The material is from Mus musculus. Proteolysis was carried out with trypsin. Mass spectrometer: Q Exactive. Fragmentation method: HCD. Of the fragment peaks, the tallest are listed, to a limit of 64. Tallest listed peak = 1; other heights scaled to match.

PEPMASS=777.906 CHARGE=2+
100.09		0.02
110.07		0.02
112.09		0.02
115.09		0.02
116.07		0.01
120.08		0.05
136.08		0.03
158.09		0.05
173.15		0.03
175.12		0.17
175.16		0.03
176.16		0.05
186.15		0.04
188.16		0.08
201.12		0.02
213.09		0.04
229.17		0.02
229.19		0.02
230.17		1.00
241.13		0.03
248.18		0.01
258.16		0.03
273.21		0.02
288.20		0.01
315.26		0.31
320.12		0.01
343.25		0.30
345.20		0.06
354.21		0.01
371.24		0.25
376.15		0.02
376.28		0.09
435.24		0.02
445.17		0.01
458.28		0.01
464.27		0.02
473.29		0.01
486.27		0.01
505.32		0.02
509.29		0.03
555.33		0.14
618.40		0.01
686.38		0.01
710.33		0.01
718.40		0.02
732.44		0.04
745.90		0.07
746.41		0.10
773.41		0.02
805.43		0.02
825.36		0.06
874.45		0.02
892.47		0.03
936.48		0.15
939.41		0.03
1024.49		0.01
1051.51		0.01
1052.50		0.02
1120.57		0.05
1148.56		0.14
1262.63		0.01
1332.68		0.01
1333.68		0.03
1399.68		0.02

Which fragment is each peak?
y1 +R = 175.12 | y3 +IM(+15.99) = 435.24 | b1 +(+229.16)-L = 343.25 | b3 +PD = 555.33 | b4 +Y = 718.40 | b5 +S = 805.43 | b6 +S = 892.47 | b8 +ID = 1120.57 | y1-NH3 = 158.09 | y2-CH4SO = 258.16 | y3-CH4SO = 371.24 | y4-CH4SO = 486.27 | y6-CH4SO = 686.38 | y7-CH4SO = 773.41 | y8-CH4SO = 936.48 | y9-CH4SO = 1051.51 | y10-CH4SO = 1148.56 | b6-H2O = 874.45 | a1 = 315.26 | parent-CH4SO 2+ = 745.90 | PDY internal = 376.15 | imm R-NH3 = 112.09 | imm Y = 136.08 | tag ion = 230.17 | parent-CH4SO 2+ M+1 = 746.41

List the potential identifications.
{"(+229.16)-LPDYSSIDIM(+15.99)R": "99%"}

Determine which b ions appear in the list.
b1, b3, b4, b5, b6 and b8.

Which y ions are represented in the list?
y1 and y3.

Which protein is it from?
E3 ubiquitin-protein ligase TRIP12 (Trip12, G5E870), residues 1998 to 2008.

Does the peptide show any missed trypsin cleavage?
Zero missed sites.